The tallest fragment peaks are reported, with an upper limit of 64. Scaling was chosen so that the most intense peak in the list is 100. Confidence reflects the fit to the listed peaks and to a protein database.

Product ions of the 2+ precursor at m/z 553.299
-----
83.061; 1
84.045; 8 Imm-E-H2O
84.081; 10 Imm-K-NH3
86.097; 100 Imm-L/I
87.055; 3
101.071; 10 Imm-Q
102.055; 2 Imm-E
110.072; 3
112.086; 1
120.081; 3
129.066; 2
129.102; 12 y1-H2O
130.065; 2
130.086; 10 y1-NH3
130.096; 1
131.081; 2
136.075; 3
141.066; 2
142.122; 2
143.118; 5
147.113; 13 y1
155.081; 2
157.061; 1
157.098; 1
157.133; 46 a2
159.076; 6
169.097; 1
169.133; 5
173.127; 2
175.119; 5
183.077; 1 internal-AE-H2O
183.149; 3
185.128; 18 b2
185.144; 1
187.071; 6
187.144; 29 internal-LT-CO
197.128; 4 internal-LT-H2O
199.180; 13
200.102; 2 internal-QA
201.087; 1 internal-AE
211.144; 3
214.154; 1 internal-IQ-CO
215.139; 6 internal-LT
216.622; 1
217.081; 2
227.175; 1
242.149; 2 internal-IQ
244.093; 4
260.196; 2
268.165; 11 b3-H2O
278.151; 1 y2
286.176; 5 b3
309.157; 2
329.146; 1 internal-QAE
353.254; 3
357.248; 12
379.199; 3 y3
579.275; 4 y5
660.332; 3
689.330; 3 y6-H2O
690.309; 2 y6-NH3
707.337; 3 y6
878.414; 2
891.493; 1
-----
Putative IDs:
  ALTIQAETMK | 0.99
Calculated monoisotopic mass: 1104.5849 Da | Matched intensity: 73% | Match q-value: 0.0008 | Protein match: Glutamyl-tRNA reductase (hemA, Q8GCB0) | Precursor neutral mass: 1104.583 Da | Residues whose order the peaks leave open: A1-L2, A6-E7

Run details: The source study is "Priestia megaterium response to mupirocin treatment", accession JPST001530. The sample was sourced from Priestia megaterium NBRC 15308 = ATCC 14581. Sample details: strain: NBRC 15308 (ATCC 14581). The digesting enzyme was trypsin. Acquisition was done on Q Exactive.